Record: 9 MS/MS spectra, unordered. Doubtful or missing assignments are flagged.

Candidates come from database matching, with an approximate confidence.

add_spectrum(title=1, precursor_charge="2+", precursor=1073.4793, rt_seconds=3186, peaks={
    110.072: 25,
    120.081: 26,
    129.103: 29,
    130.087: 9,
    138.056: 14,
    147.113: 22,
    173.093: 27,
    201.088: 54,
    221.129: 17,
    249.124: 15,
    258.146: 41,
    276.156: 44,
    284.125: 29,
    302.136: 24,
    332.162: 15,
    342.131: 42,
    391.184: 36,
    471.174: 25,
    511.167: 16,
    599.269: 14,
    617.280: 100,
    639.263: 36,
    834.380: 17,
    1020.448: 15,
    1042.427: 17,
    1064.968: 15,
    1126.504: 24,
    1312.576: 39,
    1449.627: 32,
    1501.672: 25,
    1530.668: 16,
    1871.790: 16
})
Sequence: AETFTFHADIC[+57.0215]TLPEDEK with a sodium ion in place of a proton (+21.982 Da) (unlocalised) - 90%
Taxon: Equus caballus
Observed mass: 2144.944 Da
Ions assigned:
Imm-H	110.072
Imm-F	120.081
y1-H2O	129.103
y1-NH3	130.087
y1	147.113
a2	173.093
b2	201.088
int TF-CO	221.129
int TF	249.124
y2-H2O	258.146
y2	276.156
b3-H2O	284.125
b3	302.136
y3	391.184
y5	639.263
b7	834.380
b9	1020.448
prec-NH3^2+	1064.968
y9	1126.504
y11	1312.576
y12	1449.627

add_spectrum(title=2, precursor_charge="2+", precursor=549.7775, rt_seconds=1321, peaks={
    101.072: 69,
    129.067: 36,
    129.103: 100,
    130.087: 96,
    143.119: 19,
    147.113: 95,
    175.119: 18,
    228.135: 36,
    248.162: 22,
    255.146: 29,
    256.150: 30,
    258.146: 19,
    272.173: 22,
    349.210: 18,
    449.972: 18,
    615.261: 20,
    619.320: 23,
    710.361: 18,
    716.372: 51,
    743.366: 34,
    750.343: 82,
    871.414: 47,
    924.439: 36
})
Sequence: GAVQTGVDTTK plus a sodium ion in place of a proton (+21.982 Da), site not determined - 90%
Taxon: Equus caballus
Observed mass: 1097.540 Da
Ions assigned:
a2	101.072
b2	129.067
y1-H2O	129.103
y1-NH3	130.087
y1	147.113
b3	228.135
y2	248.162
int TGV	258.146
y3	349.210
b8	750.343
y8	871.414

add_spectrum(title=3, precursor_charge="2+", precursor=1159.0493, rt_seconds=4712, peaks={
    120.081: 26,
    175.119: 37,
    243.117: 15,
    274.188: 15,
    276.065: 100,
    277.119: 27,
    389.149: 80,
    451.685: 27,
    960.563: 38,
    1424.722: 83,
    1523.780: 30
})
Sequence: C[+57.0215]DLFEEVGEYDFQNALIVR - 90%
Intensity explained: 91%
Cleavages seen: 7 of 18
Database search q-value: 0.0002
Taxon: Equus caballus
Observed mass: 2316.084 Da
Peptide ends: one end was not made by the enzyme
Ions assigned:
Imm-F	120.081
y1	175.119
y2	274.188
b2	276.065
int FE	277.119
b3	389.149
y8	960.563
y12	1424.722
y13	1523.780

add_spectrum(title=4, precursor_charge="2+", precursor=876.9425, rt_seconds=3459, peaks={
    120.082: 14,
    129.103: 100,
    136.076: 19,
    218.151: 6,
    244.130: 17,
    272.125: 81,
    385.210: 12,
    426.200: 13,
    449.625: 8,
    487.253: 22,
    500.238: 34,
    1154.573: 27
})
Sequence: [+57.0215]-VDIDVPDVNIEGPDAK - 35%; else other - 65%
Observed mass: 1751.870 Da
Ions assigned:
a1	129.103
y2	218.151
a2	244.130
b2	272.125
b3	385.210
int PDVN	426.200
y5	487.253
b4	500.238
y11	1154.573

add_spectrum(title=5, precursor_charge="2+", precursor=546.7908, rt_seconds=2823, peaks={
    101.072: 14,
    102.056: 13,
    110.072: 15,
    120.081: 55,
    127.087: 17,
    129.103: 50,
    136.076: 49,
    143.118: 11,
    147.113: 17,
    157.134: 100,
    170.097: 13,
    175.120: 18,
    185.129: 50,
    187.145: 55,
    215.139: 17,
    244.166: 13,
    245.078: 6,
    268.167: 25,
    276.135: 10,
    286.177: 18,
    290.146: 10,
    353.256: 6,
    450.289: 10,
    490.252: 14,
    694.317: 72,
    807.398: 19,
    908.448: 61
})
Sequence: AITIFQERD - 99%
Intensity explained: 69%
Cleavages seen: 4 of 8
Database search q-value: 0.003
Observed mass: 1091.567 Da
Peptide ends: one end was not made by the enzyme
Ions assigned:
Imm-Q	101.072
Imm-E	102.056
Imm-F	120.081
a2	157.134
b2	185.129
int IT-CO	187.145
int IT	215.139
b3-H2O	268.167
int FQ	276.135
b3	286.177
y2	290.146
y5	694.317
y6	807.398
y7	908.448

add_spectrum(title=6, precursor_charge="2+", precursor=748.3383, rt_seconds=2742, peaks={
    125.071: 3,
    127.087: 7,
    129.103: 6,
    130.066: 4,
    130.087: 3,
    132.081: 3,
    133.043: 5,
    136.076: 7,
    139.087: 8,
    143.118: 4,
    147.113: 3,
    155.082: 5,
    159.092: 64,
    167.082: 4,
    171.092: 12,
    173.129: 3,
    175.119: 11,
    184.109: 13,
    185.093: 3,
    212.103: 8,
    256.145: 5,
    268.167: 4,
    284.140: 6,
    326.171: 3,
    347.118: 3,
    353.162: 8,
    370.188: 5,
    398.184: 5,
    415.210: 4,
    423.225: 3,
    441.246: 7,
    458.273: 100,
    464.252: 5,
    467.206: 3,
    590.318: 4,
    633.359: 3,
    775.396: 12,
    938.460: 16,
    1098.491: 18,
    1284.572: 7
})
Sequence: [+57.0215]-GPWC[+57.0215]YTTDPSVR - 70%; else other - 30%
Observed mass: 1494.662 Da
Ions assigned:
Imm-C(cam)	133.043
Imm-Y	136.076
Imm-W	159.092
int PS-H2O	167.082
y1	175.119
a2	184.109
int PS	185.093
b2	212.103
int PW-CO	256.145
int PW	284.140
int WC[+57.0215]	347.118
a3	370.188
b3	398.184
y4-NH3	441.246
y4	458.273
y7	775.396
y8	938.460
y9	1098.491
y10	1284.572

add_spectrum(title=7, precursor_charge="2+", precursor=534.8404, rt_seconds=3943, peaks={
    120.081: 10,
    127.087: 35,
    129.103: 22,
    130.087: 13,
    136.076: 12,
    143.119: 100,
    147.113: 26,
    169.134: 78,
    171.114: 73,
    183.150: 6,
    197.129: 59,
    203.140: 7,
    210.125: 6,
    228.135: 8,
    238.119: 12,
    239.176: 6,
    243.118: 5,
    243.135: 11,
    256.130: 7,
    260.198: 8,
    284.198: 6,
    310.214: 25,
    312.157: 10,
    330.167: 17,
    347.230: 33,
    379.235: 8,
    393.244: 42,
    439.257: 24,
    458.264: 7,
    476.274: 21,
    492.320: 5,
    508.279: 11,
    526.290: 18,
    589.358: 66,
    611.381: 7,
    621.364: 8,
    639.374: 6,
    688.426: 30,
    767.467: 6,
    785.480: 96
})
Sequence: GLLPVLESLK - 99%
Intensity explained: 84%
Cleavages seen: 8 of 9
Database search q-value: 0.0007
Observed mass: 1067.666 Da
Peptide ends: one end was not made by the enzyme
Ions assigned:
y1-H2O	129.103
y1-NH3	130.087
a2	143.119
y1	147.113
int PV-CO	169.134
b2	171.114
int PV	197.129
int LE	243.135
y2	260.198
b3	284.198
int LPV	310.214
int LES-H2O	312.157
int LES	330.167
y3	347.230
y7^2+	393.244
int PVLE	439.257
y4-H2O	458.264
y4	476.274
int PVLES	526.290
y5	589.358
int PVLESL	639.374
y6	688.426
y7-H2O	767.467
y7	785.480

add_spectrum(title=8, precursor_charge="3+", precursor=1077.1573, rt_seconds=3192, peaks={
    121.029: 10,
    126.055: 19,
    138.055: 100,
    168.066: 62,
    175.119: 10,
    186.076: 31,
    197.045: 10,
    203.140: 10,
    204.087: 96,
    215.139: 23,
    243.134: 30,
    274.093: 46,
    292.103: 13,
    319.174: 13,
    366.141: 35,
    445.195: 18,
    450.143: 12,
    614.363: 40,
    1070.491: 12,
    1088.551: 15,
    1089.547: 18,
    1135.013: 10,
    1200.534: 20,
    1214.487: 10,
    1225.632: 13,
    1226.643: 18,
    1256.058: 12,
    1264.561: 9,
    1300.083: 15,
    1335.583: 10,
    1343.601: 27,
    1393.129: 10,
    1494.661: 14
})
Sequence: LESDVSAQMEYC[+57.0215]RN[+0.9840]PC[+57.0215]TVSC[+57.0215]NIPVVSGR - 65%; else LESDVSAQMEYC[+57.0215]RNPC[+57.0215]TVSC[+57.0215]N[+0.9840]IPVVSGR - 20%; else other - 15%
Taxon: Equus caballus
Observed mass: 3228.450 Da
Ions assigned under the best match:
y1	175.119
a2	215.139
b2	243.134
y3	319.174
b4	445.195
y6	614.363
y18^2+	1070.491
y10	1088.551
y10 M+1	1089.547
y19^2+	1135.013
y20^2+	1200.534
y21-NH3^2+	1256.058
y21^2+	1264.561
y22^2+	1300.083
y23^2+	1343.601
y24^2+	1393.129

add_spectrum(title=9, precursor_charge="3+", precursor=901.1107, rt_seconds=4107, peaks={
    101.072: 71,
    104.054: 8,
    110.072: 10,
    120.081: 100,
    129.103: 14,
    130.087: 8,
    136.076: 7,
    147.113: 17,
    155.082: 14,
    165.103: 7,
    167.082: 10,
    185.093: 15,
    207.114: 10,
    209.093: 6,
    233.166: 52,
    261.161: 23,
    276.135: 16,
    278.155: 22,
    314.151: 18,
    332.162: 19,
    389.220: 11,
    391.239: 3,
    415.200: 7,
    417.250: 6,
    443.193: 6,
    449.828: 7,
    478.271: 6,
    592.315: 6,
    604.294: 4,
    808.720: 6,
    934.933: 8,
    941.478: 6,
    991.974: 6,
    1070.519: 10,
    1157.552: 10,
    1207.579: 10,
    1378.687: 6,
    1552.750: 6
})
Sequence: LFQPSFLGMESSGIHETTFNSIMK - 90%
Intensity explained: 82%
Cleavages seen: 11 of 23
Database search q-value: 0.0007
Observed mass: 2700.310 Da
Peptide ends: one end was not made by the enzyme
Ions assigned:
Imm-Q	101.072
Imm-M	104.054
Imm-H	110.072
Imm-F	120.081
y1-H2O	129.103
y1-NH3	130.087
y1	147.113
int PS-H2O	167.082
int PS	185.093
a2	233.166
b2	261.161
int FQ	276.135
y2	278.155
int PSF-H2O	314.151
int PSF	332.162
b3	389.220
y3	391.239
y4	478.271
y5	592.315
y10^2+	604.294
y17^2+	934.933
y8	941.478
y9	1070.519
y10	1207.579

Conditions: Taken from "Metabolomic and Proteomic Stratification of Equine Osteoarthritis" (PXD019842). Sample: Equus caballus. Proteolytic enzyme: trypsin. Instrument for these spectra: Q Exactive.